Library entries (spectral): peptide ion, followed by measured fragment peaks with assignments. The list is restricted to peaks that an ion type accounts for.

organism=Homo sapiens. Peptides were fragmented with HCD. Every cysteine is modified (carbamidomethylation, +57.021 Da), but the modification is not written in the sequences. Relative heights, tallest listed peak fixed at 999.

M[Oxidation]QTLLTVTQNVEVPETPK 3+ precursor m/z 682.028
147.113 = 53 "y1+"
173.129 = 40 "TV-CO internal"
183.113 = 54 "TV-H2O internal"
186.124 = 73 "NV-CO internal"
201.124 = 70 "TV internal"
212.103 = 75 "b2-CH4SO+"
214.119 = 52 "NV internal"
226.155 = 54 "y2-H2O+"
227.103 = 80 "PE internal"
229.118 = 57 "y4-NH3++"
230.114 = 195 "QT internal"
243.109 = 81 "QN internal"
244.166 = 300 "y2+"
259.075 = 44 "b2-NH3+"
276.101 = 180 "b2+"
286.158 = 42 "y5++"
310.140 = 42 "PET-H2O internal"
328.151 = 214 "PET internal"
343.161 = 53 "NVE internal"
344.157 = 122 "TQN internal"
345.213 = 149 "y3+"
359.139 = 78 "b3-H2O+"
377.149 = 107 "b3+"
443.227 = 60 "VTQN internal"
472.223 = 114 "b4-H2O+"
490.234 = 142 "b4+"
553.300 = 118 "y5-H2O+"
561.794 = 37 "y10-H2O++"
571.309 = 999 "y5+"
585.306 = 43 "b5-H2O+"
603.318 = 194 "b5+"
670.378 = 341 "y6+"
686.355 = 261 "b6-H2O+"
704.365 = 194 "b6+"
781.411 = 130 "y7-H2O+"
785.424 = 182 "b7-H2O+"
799.420 = 805 "y7+"
803.435 = 100 "b7+"
886.473 = 65 "b8-H2O+"
898.490 = 232 "y8+"
995.507 = 58 "y9-NH3+"
1012.533 = 292 "y9+"
1123.565 = 70 "y10-NH3+"
1140.591 = 48 "y10+"
Match confidence: 99%